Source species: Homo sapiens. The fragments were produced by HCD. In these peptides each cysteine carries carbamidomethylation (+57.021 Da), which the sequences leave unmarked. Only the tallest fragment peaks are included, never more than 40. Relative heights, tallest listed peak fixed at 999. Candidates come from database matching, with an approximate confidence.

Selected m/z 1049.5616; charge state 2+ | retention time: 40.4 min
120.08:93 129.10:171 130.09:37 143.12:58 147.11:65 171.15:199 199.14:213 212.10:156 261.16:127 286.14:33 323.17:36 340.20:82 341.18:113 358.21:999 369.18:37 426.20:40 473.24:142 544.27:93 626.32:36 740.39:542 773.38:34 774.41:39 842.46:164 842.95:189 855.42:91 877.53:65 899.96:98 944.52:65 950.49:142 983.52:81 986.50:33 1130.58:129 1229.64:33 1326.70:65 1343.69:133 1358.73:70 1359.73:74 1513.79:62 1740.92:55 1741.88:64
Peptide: VVTN(+0.98)GLGINVFKDPVADPNK, 99%
Precursor error: -0.9 ppm | Bond coverage: 15 of 19 | From protein: Nicotinamide phosphoribosyltransferase (NAMPT, P43490) | Protein positions: 404-423 | Order taken from the database: G5-L6, G7-I8, P14-V15
Fragment annotation: 147.11 = y1+, 261.16 = y2+, 358.21 = y3+, 473.24 = y4+, 544.27 = y5+, 740.39 = y7+, 855.42 = y8+, 983.52 = y9+, 1130.58 = y10+, 1229.64 = y11+, 1343.69 = y12+, 1513.79 = y14+, 842.46 = y16++, 899.96 = y17++, 950.49 = y18++, 199.14 = b2+, 1358.73 = b13+, 1740.92 = b17+, 129.10 = y1-H2O+, 130.09 = y1-NH3+, 340.20 = y3-H2O+, 341.18 = y3-NH3+, 626.32 = y6-NH3+, 171.15 = a2+, 212.10 = int PN, 286.14 = int N(+0.98)GL, 120.08 = immonium F, 842.95 = y16++ isotope, 1359.73 = b13+ isotope